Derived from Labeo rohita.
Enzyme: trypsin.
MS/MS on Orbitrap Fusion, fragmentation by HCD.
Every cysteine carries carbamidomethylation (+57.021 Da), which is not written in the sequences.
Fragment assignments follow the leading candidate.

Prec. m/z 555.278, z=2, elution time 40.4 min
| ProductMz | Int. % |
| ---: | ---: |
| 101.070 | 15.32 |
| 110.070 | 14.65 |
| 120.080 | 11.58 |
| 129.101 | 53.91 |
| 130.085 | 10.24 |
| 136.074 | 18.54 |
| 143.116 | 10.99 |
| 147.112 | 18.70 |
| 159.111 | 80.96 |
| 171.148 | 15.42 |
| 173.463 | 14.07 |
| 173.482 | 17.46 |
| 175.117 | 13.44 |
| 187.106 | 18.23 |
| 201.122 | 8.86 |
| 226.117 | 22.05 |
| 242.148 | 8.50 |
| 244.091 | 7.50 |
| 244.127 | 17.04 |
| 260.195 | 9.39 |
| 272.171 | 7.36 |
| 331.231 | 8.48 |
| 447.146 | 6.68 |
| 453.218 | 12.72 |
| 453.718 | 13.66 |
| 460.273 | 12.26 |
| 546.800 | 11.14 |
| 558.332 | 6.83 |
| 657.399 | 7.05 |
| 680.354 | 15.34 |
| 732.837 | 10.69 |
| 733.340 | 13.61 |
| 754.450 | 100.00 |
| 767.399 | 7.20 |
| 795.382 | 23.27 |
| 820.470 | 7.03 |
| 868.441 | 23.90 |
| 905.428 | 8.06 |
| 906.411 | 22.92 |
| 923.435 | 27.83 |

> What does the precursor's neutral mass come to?
Subtract 1.00728 from the m/z and multiply the result by 2: 1108.541 Da.

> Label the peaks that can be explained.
[(147.112, "y1"), (260.195, "y2"), (331.231, "y3"), (460.273, "y4"), (680.354, "y6"), (795.382, "y7"), (923.435, "y8"), (187.106, "b2"), (129.101, "y1-H2O"), (130.085, "y1-NH3"), (905.428, "y8-H2O"), (906.411, "y8-NH3"), (453.218, "y8-H2O^2"), (159.111, "a2"), (244.091, "QD internal"), (101.070, "Imm-Q"), (136.074, "Imm-Y"), (453.718, "y8-H2O^2+i")]

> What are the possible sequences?
SVQDGYEAIK (very high)

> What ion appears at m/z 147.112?
m/z: 147.112 | Ion: y1 | Description: the last residue (K), charge 1+

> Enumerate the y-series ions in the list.
y1, y2, y3, y4, y6, y7 and y8.

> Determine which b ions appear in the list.
b2.